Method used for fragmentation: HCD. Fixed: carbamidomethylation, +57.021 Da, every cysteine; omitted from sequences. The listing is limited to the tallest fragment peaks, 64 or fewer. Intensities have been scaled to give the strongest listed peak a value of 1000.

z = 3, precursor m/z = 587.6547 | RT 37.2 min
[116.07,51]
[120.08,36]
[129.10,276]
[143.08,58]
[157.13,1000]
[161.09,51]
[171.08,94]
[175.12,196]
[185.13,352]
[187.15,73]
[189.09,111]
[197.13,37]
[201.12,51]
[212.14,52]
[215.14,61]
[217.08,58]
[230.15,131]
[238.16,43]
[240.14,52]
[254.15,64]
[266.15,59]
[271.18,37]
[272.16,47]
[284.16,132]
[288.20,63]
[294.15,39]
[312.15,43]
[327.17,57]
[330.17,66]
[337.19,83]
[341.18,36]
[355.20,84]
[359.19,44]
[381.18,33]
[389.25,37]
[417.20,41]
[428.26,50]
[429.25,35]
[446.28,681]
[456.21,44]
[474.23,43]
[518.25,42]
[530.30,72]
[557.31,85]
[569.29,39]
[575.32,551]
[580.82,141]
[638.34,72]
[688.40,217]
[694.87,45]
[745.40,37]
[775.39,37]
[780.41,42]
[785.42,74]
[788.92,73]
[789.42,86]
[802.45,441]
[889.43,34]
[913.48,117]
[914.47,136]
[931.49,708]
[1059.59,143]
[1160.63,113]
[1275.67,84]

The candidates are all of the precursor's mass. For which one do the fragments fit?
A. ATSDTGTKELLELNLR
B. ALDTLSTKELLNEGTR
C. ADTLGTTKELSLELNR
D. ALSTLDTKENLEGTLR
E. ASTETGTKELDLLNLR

D
In terms of matched b and y ions, the counts are 2 for A, 9 for B, 2 for C, 19 for D and 2 for E.

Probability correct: 99%
Fragment assignments: 157.13 a2 | 161.09 int. ST-CO | 171.08 int. ST-H2O | 175.12 y1 | 185.13 b2 | 187.15 int. TL-CO | 189.09 int. ST | 197.13 int. TL-H2O | 201.12 int. LS | 212.14 int. TK-H2O | 215.14 int. TL | 217.08 int. DT | 230.15 int. TK | 254.15 b3-H2O | 271.18 y2-NH3 | 272.16 b3 | 288.20 y2 | 312.15 int. TLD-H2O | 330.17 int. TLD | 341.18 int. TKE-H2O | 355.20 b4-H2O | 359.19 int. TKE | 389.25 y3 | 417.20 int. STLD | 428.26 y4-H2O | 429.25 y4-NH3 | 446.28 y4 | 530.30 y9^2+ | 557.31 y5-H2O | 575.32 y5 | 580.82 y10^2+ | 638.34 y11^2+ | 688.40 y6 | 694.87 y12^2+ | 745.40 y13^2+ | 780.41 y14-NH3^2+ | 785.42 y7-NH3 | 788.92 y14^2+ | 789.42 y14^2+ iso1 | 802.45 y7 | 913.48 y8-H2O | 914.47 y8-NH3 | 931.49 y8 | 1059.59 y9 | 1160.63 y10 | 1275.67 y11